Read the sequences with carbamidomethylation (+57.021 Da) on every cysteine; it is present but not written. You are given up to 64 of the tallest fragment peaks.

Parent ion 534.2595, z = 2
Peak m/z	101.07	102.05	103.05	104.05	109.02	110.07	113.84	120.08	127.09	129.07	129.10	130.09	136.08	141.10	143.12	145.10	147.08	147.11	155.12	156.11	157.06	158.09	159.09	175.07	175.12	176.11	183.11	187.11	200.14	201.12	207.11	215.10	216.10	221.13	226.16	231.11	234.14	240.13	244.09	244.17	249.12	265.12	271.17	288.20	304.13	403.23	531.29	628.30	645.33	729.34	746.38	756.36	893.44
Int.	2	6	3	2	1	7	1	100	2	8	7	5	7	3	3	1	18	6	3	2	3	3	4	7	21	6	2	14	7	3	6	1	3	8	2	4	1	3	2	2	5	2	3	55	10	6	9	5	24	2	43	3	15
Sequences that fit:
1. SSFTNQDLR: confident
Elemental formula: C44H70N14O17; Calculated monoisotopic mass: 1066.5043 Da; Mass error: +0.1 ppm; Intensity explained: 73%; Bond coverage: 7 of 8; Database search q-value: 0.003; Neutral mass: 1066.504 Da; Stretches of unproven order: none
Interpreted peaks:
* 175.12 = y1 +R
* 288.20 = y2 +L
* 403.23 = y3 +D
* 531.29 = y4 +Q
* 645.33 = y5 +N
* 746.38 = y6 +T
* 893.44 = y7 +F
* 175.07 = b2 +SS
* 158.09 = y1-NH3
* 271.17 = y2-NH3
* 628.30 = y5-NH3
* 157.06 = b2-H2O
* 304.13 = b3-H2O
* 147.08 = a2
* 216.10 = internal-TN
* 221.13 = internal-FT-CO
* 231.11 = internal-FT-H2O
* 244.09 = internal-QD
* 249.12 = internal-FT
* 101.07 = immonium Q
* 120.08 = immonium F

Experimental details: Digestion of the proteins employed trypsin. Spectra were acquired on Q Exactive. Fragment m/z values are singly charged equivalents where a charge could be assigned, and as recorded otherwise.